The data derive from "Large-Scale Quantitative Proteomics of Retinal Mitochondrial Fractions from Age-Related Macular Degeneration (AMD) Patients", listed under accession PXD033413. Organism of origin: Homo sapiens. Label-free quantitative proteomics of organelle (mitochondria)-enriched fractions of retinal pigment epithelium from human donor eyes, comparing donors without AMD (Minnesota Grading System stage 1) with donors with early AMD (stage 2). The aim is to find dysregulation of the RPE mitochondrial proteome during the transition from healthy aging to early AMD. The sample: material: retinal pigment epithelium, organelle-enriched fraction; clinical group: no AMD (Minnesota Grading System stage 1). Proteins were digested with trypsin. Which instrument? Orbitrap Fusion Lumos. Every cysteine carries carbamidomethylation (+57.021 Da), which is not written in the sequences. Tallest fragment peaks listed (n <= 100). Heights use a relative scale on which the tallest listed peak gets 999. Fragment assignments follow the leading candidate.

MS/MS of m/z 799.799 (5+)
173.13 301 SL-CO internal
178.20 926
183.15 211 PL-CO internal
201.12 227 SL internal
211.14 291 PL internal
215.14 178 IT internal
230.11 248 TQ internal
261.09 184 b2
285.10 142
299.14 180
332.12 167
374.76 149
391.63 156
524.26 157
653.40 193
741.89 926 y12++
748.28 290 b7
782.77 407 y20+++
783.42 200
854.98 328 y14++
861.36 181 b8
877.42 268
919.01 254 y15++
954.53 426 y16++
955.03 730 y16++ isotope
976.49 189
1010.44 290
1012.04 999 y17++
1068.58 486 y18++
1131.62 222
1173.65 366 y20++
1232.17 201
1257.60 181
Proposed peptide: MEDGSLDITQSIEDDPLLDAQLLPHHSLQAHFRPR
Estimated probability: 0.90
Modified residues: none
Molecular formula: C173H272N50O57S
Calculated mass: 3993.9643 Da
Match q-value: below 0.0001
Protein's organism: Homo sapiens